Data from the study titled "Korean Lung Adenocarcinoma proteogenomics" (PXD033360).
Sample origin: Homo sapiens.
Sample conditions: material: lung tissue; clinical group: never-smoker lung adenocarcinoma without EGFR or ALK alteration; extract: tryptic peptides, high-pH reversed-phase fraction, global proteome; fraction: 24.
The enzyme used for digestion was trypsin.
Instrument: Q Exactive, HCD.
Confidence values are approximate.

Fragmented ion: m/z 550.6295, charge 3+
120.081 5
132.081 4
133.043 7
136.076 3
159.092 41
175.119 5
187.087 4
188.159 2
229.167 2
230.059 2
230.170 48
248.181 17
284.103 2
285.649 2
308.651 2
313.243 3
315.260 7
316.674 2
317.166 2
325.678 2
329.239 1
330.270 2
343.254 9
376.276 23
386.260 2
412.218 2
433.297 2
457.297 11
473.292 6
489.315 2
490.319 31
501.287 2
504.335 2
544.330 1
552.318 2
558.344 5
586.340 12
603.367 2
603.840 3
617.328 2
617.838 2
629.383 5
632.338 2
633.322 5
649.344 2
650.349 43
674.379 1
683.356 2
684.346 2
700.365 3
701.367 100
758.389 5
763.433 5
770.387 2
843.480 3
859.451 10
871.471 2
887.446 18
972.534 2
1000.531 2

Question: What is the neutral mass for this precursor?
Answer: Multiplying (m/z − 1.00728) by 3 gives a neutral mass of 1648.867 Da.

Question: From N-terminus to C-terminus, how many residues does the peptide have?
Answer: Length: 9 residues.

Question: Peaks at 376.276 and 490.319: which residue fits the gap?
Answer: A residue mass of 114.043, that of asparagine (N), matches the observed gap of 114.043.

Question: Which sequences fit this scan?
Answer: (+229.16)-INEDWLC(+57.02)NK(+229.16)
Match confidence: 99%

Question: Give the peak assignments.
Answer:
- 133.043: imm(C(cam))
- 159.092: imm(W)
- 230.170: whole tag
- 315.260: a1
- 317.166: y3-NH3(2+)
- 325.678: y3(2+)
- 343.254: b1
- 376.276: y1
- 457.297: b2
- 473.292: y2-NH3
- 490.319: y2
- 558.344: a3
- 586.340: b3
- 632.338: y3-H2O
- 633.322: y3-NH3
- 650.349: y3
- 683.356: b4-H2O
- 684.346: b4-NH3
- 701.367: b4
- 763.433: y4
- 859.451: a5
- 887.446: b5
- 972.534: a6
- 1000.531: b6

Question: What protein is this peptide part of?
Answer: RNA-binding protein 10 (RBM10, P98175), residues 213 to 221.